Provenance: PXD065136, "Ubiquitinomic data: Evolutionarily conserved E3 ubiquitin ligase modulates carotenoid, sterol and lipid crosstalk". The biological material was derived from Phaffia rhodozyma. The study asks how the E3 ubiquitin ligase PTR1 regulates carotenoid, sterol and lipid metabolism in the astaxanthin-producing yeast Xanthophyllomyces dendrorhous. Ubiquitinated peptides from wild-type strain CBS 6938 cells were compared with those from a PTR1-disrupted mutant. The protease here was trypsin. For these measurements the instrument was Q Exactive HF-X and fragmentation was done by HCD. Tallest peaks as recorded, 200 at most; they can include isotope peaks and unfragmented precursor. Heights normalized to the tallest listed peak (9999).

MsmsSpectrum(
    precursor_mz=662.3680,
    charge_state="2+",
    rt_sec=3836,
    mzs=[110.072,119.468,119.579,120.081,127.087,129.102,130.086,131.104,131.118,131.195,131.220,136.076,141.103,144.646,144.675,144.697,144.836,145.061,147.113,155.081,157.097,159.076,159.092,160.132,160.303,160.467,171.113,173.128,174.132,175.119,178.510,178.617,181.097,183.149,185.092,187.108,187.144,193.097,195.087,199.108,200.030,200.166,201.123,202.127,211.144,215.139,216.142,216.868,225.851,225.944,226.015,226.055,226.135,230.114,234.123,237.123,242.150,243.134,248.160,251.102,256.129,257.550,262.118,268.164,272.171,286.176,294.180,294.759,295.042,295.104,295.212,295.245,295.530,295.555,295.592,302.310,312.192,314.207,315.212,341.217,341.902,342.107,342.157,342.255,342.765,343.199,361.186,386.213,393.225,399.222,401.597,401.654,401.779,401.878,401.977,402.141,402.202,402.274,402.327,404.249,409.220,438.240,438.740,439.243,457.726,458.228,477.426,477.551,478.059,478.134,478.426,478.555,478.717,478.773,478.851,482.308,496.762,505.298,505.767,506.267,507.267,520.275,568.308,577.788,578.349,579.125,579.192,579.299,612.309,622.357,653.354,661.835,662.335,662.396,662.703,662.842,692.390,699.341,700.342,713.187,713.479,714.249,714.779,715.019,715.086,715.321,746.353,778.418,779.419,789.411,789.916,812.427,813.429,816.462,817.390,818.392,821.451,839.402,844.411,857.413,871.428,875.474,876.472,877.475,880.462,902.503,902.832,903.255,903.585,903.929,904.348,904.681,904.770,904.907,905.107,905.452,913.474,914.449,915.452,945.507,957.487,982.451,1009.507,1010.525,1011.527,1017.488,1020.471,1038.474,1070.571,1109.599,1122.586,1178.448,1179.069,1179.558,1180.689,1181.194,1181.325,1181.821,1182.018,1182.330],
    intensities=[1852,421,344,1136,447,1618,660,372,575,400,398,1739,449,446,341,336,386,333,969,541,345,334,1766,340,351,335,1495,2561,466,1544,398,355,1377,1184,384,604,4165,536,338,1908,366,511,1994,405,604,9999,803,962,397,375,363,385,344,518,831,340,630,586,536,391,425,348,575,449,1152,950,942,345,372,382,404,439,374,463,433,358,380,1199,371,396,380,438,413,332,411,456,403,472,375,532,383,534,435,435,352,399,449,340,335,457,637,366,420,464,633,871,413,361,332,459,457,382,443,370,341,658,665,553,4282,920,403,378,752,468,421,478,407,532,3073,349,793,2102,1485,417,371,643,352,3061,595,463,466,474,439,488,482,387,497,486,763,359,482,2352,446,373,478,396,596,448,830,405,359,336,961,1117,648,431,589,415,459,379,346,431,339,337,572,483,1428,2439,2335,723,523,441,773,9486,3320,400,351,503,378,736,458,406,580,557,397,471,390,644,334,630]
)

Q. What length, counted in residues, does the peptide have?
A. 12 residues in total.

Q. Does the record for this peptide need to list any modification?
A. Modifications to report: none.

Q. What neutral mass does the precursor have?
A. It is 1322.721 Da, since (m/z − 1.00728) × 2 gives that value.

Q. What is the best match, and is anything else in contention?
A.
* TLVPTLSPENPR, 99%

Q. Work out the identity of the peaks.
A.
- 157.097: int. SP-CO
- 171.113: int. PT-CO
- 173.128: int. LS-CO
- 174.132: int. LS-CO isotope
- 175.119: y1
- 181.097: int. PT-H2O
- 185.092: int. SP
- 187.144: a2
- 199.108: int. PT
- 201.123: int. LS
- 202.127: int. LS isotope
- 215.139: b2
- 216.142: b2 isotope
- 272.171: y2
- 294.180: int. PTL-H2O
- 312.192: int. PTL
- 314.207: b3
- 315.212: b3 isotope
- 386.213: y3
- 399.222: int. PTLS
- 496.762: y9-H2O 2+
- 505.767: y9 2+
- 506.267: y9 2+ isotope
- 612.309: y5
- 699.341: y6
- 700.342: y6 isotope
- 812.427: y7
- 813.429: y7 isotope
- 913.474: y8
- 1010.525: y9
- 1011.527: y9 isotope
- 1109.599: y10

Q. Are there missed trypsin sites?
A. No missed sites.

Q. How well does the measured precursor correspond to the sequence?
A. Calculated m/z 662.3670 implies an error of +1.5 ppm.

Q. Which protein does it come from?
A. Phosphomevalonate kinase (A0A0F7SG81), residues 271 to 282.